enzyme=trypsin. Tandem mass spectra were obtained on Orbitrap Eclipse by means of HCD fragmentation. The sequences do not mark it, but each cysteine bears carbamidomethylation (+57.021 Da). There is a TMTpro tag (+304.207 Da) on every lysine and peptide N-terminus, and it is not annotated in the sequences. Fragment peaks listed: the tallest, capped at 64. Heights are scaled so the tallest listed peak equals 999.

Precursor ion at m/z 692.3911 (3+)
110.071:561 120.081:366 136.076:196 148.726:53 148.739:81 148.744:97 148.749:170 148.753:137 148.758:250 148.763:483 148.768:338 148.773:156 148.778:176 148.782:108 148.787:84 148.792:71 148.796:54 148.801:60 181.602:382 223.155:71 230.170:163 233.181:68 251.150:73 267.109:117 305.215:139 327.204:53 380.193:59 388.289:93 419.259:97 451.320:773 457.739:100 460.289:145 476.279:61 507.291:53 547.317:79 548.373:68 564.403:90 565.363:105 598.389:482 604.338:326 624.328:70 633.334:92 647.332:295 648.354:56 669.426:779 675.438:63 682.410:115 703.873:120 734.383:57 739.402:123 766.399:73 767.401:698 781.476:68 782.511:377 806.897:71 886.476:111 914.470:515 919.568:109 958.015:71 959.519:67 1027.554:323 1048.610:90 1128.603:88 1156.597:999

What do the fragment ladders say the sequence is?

The uncharged mass of the precursor at m/z 692.3911 (3+) is 2074.151 Da.

y-ion ladder, read starting at the C-terminus, from H2O plus a proton (19.018):
y1 451.320: +432.302 = K(+304.21)
y2 598.389: +147.069 = F
y3 669.426: +71.037 = A
y4 782.511: +113.085 = L/I
y5 919.568: +137.057 = H
y6 1048.610: +129.042 = E
Intact peptide (MH+) less the final y ion: 1026.55 = a gap (residues unknown)

b fragments, read from the N-terminus, starting with one proton (1.007):
b1 419.259: +418.252 = N with the terminal +304.21
b2 476.279: +57.020 = G
b3 547.317: +71.038 = A
b4 604.338: +57.021 = G
b5 767.401: +163.063 = Y
b6 914.470: +147.069 = F
b7 1027.554: +113.084 = L/I
b8 1156.597: +129.043 = E

Answer: the peptide is NGAGYFLEHLAFK, with calculated mass 2074.150 Da. The steps do not tell L from I, so the letters chosen there are not shown by the ladders.

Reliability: firm, 99%
Ion assignments: 110.071 is immonium H, 120.081 is immonium F, 136.076 is immonium Y, 223.155 is int HL-CO, 251.150 is int HL, 267.109 is int EH, 305.215 is cleaved tag, 380.193 is int LEH, 419.259 is b1, 451.320 is y1, 460.289 is y5²⁺, 476.279 is b2, 547.317 is b3, 598.389 is y2, 604.338 is b4, 647.332 is b9²⁺, 669.426 is y3, 703.873 is b10²⁺, 739.402 is a5, 767.401 is b5, 782.511 is y4, 886.476 is a6, 914.470 is b6, 919.568 is y5, 1027.554 is b7, 1048.610 is y6, 1128.603 is a8, 1156.597 is b8